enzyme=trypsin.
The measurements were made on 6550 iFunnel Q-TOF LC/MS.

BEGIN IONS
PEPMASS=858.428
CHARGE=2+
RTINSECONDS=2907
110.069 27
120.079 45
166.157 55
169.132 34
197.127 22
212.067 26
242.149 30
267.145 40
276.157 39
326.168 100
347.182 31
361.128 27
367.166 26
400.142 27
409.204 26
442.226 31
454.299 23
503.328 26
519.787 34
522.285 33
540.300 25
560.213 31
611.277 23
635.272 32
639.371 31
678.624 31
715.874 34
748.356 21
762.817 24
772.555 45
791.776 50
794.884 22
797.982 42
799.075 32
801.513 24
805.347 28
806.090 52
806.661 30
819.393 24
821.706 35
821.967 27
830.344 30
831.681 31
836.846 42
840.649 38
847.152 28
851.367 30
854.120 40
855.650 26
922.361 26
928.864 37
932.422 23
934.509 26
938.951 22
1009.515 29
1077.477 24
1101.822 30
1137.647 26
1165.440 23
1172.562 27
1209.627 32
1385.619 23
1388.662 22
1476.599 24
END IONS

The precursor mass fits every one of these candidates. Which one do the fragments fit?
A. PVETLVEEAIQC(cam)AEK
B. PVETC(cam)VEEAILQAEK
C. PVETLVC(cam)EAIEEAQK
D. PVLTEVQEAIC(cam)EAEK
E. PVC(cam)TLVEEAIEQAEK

A, PVETLVEEAIQC(cam)AEK.

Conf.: 0.99
Labelled peaks: b3+ 326.168 | y2+ 276.157 | a2+ 169.132 | b5-H2O+ 522.285 | y5+ 635.272 | b11+ 1209.627 | int(EAIQ) 442.226 | b6+ 639.371 | b4-H2O+ 409.204 | b5+ 540.300 | y9+ 1077.477 | y7+ 819.393 | b2+ 197.127 | y6+ 748.356